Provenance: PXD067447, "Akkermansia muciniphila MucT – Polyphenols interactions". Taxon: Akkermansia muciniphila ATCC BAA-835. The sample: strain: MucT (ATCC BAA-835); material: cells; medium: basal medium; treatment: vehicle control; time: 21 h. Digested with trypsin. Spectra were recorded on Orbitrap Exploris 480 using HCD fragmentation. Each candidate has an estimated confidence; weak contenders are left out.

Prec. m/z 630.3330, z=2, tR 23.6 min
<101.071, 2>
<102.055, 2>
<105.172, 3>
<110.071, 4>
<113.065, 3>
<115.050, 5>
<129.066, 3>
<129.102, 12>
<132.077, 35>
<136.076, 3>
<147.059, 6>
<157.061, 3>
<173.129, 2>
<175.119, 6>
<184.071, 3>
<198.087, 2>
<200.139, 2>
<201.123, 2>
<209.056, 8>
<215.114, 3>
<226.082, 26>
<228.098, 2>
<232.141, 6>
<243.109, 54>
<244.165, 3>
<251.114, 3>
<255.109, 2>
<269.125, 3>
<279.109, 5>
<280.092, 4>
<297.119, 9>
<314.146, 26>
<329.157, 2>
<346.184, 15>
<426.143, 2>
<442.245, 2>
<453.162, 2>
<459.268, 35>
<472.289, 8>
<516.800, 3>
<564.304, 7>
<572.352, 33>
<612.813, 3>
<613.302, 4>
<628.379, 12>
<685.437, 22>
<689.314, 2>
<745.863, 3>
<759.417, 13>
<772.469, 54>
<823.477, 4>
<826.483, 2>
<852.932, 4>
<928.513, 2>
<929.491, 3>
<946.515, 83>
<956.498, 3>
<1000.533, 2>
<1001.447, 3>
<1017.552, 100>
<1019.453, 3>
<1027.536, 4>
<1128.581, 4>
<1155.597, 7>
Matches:
  ANQACSLILNGR [very high]
PTMs: none; Calculated mass: 1258.6452 Da; Precursor error: +5.0 ppm; Intensity explained: 52%; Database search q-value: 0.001; From protein: Large ribosomal subunit protein bL17 (rplQ, B2UL54); Protein positions: 22-33; Organism: Akkermansia muciniphila; Measured neutral mass: 1258.651 Da; Cleavage: one end was not made by the enzyme
Ions assigned: Imm-Q (101.071) | internal SL-CO (173.129) | y1 (175.119) | internal SL (201.123) | y2-NH3 (215.114) | y2 (232.141) | internal NQ (243.109) | b3-NH3 (297.119) | b3 (314.146) | y3-NH3 (329.157) | y3 (346.184) | y4-NH3 (442.245) | y4 (459.268) | y5 (572.352) | y6 (685.437) | y7 (772.469) | y9-H2O (928.513) | y9-NH3 (929.491) | y9 (946.515)